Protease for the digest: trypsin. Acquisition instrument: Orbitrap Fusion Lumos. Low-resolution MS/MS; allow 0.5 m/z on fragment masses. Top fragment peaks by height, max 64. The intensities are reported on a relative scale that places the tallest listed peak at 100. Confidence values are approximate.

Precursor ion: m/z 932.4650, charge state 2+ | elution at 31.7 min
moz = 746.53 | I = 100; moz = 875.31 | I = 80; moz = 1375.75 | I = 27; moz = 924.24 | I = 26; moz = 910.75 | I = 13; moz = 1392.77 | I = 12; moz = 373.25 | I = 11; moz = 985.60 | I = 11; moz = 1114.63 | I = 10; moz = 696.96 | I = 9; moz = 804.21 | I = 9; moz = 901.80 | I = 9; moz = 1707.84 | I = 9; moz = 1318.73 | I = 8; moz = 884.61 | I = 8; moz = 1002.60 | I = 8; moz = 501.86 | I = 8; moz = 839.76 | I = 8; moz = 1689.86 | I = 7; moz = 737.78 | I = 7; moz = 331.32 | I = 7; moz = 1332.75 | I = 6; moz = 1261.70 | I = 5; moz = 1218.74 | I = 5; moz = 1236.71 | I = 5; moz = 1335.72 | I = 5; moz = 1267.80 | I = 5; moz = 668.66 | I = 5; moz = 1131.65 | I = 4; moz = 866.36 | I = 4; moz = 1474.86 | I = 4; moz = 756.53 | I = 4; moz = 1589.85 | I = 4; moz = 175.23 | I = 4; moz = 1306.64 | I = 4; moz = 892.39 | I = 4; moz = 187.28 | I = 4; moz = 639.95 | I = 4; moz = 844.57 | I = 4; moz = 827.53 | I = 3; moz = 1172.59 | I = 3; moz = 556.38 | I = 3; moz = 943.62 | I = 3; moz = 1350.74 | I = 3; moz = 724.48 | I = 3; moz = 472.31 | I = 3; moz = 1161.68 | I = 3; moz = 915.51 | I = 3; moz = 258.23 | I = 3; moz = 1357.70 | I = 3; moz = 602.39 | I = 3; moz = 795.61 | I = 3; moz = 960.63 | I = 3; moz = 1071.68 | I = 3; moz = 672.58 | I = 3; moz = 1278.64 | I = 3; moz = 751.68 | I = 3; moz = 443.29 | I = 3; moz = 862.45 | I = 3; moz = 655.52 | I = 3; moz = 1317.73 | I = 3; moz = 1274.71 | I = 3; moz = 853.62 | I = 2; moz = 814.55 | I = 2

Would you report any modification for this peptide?
The answer is no.

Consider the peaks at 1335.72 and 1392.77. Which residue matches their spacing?
Observed difference: 57.05. Matching residue: glycine (G). Residue mass: 57.02.

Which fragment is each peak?
175.23,y(1) +R
331.32,y(2) +R
672.58,y(5) +VLE
844.57,y(7) +AT
1002.60,y(9) +TG
501.86,y(9)^2
1131.65,y(10) +E
1278.64,y(11) +F
639.95,y(11)^2
1335.72,y(12) +G
668.66,y(12)^2
1392.77,y(13) +G
696.96,y(13)^2
746.53,y(14)^2 +V
804.21,y(15)^2 +D
875.31,y(17)^2 +AA
187.28,b(2) +DA
258.23,b(3) +A
373.25,b(4) +D
472.31,b(5) +V
862.45,b(9)
1689.86,b(17)
443.29,y(3)-17
556.38,y(4)-17
655.52,y(5)-17
756.53,y(6)-17
827.53,y(7)-17
884.61,y(8)-17
985.60,y(9)-17
1114.63,y(10)-17
1261.70,y(11)-17
1317.73,y(12)-18
1318.73,y(12)-17
1375.75,y(13)-17
1474.86,y(14)-17
1589.85,y(15)-17
924.24,parent-17^2

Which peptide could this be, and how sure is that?
DAADVGGFETGATVLERR (prob. 99%)

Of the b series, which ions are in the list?
b2, b3, b4, b5, b9 and b17.

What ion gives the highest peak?
m/z 746.53 corresponds to y(14)^2, i.e. the last 14 residues (VGGFETGATVLERR), charge 2+.

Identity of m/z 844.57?
The peak at m/z 844.57 is the ion y(7), which here means the last 7 residues (ATVLERR), charge 1+.